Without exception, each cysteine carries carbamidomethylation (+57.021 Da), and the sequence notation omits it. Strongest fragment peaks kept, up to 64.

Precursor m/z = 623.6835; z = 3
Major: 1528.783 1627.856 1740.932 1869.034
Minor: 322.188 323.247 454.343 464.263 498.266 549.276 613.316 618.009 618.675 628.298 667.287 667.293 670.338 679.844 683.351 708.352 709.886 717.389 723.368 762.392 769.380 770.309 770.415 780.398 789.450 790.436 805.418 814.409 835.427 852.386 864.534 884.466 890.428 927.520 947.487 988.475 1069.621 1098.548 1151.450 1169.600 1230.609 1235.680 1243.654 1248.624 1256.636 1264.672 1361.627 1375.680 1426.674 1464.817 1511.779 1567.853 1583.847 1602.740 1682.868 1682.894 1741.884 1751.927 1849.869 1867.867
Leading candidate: KLVLGDRVPEEVEMVR
ID confidence: confident
Also possible: -
Mods: none; Formula: C81H141N23O25S; Calculated mass: 1868.0190 Da; Share of listed intensity explained: 69%; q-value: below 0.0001; Observed mass: 1868.029 Da; Order not shown by the fragments: R7-V8, P9-E10, E11-E13, M14-R16
Peak identities:
1627.86 → y14
1869.03 → prec
1528.78 → y13
1740.93 → y15
708.35 → y12++
988.48 → y8
1243.65 → y10
618.01 → prec-NH3+++
454.34 → b4
613.32 → y10-H2O++
762.39 → y6
805.42 → y14-H2O++
1464.82 → b13
864.53 → b8-NH3
679.84 → y11++
1511.78 → y13-NH3
323.25 → b3-H2O

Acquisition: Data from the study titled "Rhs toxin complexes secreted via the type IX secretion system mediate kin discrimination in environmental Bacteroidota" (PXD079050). Sample organism: Chryseobacterium nematophagum. Conditions of this sample: material: culture supernatant (secreted proteins); time: overnight culture; extract: TCA precipitation. Protein digestion was performed with trypsin. For these measurements the instrument was timsTOF HT.